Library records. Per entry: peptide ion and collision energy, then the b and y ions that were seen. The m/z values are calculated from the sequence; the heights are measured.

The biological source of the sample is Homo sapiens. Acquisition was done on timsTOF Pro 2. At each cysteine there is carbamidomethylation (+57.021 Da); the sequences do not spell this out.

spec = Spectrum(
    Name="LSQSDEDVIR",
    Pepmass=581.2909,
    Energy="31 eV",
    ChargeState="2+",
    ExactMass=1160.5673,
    peakList=[(288.203,24,"y2"),(329.182,24,"b3"),(387.271,12,"y3"),(502.298,40,"y4"),(531.241,46,"b5"),(631.341,27,"y5"),(746.368,37,"y6"),(833.400,100,"y7"),(961.458,49,"y8"),(1048.491,35,"y9")]
)

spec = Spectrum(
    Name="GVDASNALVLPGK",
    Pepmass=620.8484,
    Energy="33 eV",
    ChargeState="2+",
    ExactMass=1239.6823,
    peakList=[(204.134,14,"y2"),(272.124,42,"b3"),(301.187,94,"y3"),(343.161,38,"b4"),(414.271,100,"y4"),(430.193,16,"b5"),(513.340,33,"y5"),(544.236,5,"b6"),(615.273,40,"b7"),(626.424,28,"y6"),(697.461,21,"y7"),(728.357,19,"b8"),(811.504,30,"y8"),(827.426,16,"b9"),(898.536,17,"y9"),(940.510,5,"b10"),(969.573,26,"y10"),(1084.600,5,"y11")]
)

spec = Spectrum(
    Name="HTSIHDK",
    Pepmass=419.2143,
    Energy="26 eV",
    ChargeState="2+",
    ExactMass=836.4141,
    peakList=[(239.114,54,"b2"),(262.140,95,"y2"),(399.199,90,"y3"),(439.230,92,"b4"),(512.283,100,"y4"),(576.289,41,"b5"),(599.315,73,"y5"),(691.316,80,"b6"),(700.362,42,"y6")]
)